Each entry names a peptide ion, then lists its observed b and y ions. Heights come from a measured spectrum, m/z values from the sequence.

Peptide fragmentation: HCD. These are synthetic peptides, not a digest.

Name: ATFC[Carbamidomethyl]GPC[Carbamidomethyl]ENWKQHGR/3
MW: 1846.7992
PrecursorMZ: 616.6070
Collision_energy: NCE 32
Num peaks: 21
173.092 15 b2
175.119 11 y1
232.140 13 y2
313.180 3 y5^2
320.160 3 b3
369.199 22 y3
463.241 4 y7^2
497.258 25 y4
527.763 2 y8^2
625.353 17 y5
656.304 44 y10^2
684.815 100 y11^2
764.830 62 y12^2
811.432 14 y6
838.364 31 y13^2
888.888 3 y14^2
925.475 13 y7
1054.518 8 y8
1214.548 5 y9
1311.601 3 y10
1368.623 3 y11

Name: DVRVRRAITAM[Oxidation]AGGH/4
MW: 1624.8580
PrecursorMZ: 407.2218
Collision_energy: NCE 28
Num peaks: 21
156.077 100 y1
171.082 3 y4^2
213.098 16 y2
244.600 6 y5^2
261.496 5 b6^3
270.120 31 y3
285.175 2 b7^3
322.870 5 b8^3
341.157 62 y4
356.553 11 b9^3
427.259 3 b7^2
429.243 63 b11^3
452.922 23 b12^3
470.272 16 b4
471.930 44 b13^3
488.192 9 y5
490.937 51 b14^3
534.325 4 b9^2
559.229 7 y6
569.844 22 b10^2
643.362 12 b11^2

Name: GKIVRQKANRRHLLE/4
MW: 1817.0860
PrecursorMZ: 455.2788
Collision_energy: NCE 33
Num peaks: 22
148.060 2 y1
186.124 7 b2
261.145 1 y2
277.692 1 b5^2
299.208 1 b3
398.276 1 b4
405.769 1 b7^2
412.248 1 y6^2
469.270 1 y7^2
474.280 2 y11^3
482.296 1 b12^3
504.789 1 y8^2
507.302 23 y12^3
511.287 1 y4
519.990 1 b13^3
544.997 100 y13^3
557.685 1 b14^3
568.836 1 y9^2
576.360 1 b10^2
587.695 2 y14^3
632.865 1 y10^2
667.389 1 y5

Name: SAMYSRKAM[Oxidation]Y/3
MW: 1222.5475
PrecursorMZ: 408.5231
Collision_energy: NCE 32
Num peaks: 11
159.076 78 b2
182.081 56 y1
329.117 18 y2
386.195 43 y6^2
467.726 81 y7^2
528.249 13 y4
533.246 95 y8^2
568.765 32 y9^2
684.350 11 y5
771.382 100 y6
934.445 81 y7

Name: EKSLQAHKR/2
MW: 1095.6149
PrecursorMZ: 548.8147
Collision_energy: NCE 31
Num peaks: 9
175.119 38 y1
345.177 8 b3
420.246 30 y7^2
440.273 9 y3
484.293 14 y8^2
511.310 32 y4
639.369 40 y5
752.453 15 y6
839.485 100 y7

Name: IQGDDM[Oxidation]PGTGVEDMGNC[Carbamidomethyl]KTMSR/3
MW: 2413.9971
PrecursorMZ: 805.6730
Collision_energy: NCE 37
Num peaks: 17
175.119 43 y1
242.150 53 b2
262.151 50 y2
393.191 39 y3
477.218 31 y8^2
494.239 76 y4
542.738 39 y9^2
622.334 40 y5
782.365 49 y6
821.853 20 y15^2
870.379 70 y16^2
896.408 24 y7
953.429 77 y8
1084.470 100 y9
1199.497 62 y10
1328.539 78 y11
1484.629 34 y13

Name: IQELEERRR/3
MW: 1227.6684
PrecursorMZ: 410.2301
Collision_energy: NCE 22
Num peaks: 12
175.119 4 y1
242.150 12 b2
244.164 5 y3^2
308.686 4 y4^2
371.193 2 b3
373.207 2 y5^2
429.749 10 y6^2
494.270 100 y7^2
527.786 2 b8^2
558.299 97 y8^2
613.319 1 b5
742.362 1 b6

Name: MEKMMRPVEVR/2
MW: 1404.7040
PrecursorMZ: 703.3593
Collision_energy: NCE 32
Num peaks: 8
175.119 92 y1
274.187 100 y2
573.318 50 y9^2
599.351 20 y5
807.367 14 b6
1017.533 14 y8
1132.531 77 b9
1231.600 24 b10

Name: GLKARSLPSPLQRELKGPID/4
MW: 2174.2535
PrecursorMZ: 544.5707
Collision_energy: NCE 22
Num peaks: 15
134.045 100 y1
171.113 14 b2
247.129 3 y2
363.735 21 b7^2
390.228 3 y10^3
412.261 3 b8^2
455.777 4 b9^2
483.940 22 y13^3
529.298 15 y5
549.662 4 b15^3
592.360 5 b16^3
626.358 25 y17^3
633.364 12 y11^2
669.057 56 y18^3
725.407 38 y13^2

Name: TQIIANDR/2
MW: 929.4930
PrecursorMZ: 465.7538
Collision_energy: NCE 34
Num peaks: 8
175.119 57 y1
230.114 76 b2
290.146 5 y2
343.198 8 b3
404.189 7 y3
475.226 40 y4
588.310 70 y5
701.394 100 y6

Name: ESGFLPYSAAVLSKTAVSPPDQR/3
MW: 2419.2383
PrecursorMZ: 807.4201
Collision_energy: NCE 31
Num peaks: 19
175.119 21 y1
217.082 82 b2
303.178 100 y2
306.659 5 y5^2
421.172 8 b4
515.257 8 y4
612.310 81 y5
699.342 61 y6
734.910 10 y14^2
770.428 20 y15^2
798.410 46 y7
869.448 34 y8
970.495 59 y9
1098.590 24 y10
1102.589 57 y21^2
1185.622 44 y11
1298.706 37 y12
1397.775 15 y13
1468.812 7 y14

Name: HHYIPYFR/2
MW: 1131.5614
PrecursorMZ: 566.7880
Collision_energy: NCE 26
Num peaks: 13
175.119 4 y1
275.125 54 b2
322.187 1 y2
438.188 7 b3
485.251 1 y3
498.259 100 y7^2
551.273 7 b4
582.303 23 y4
695.388 24 y5
811.389 1 b6
858.451 94 y6
958.457 1 b7
995.510 15 y7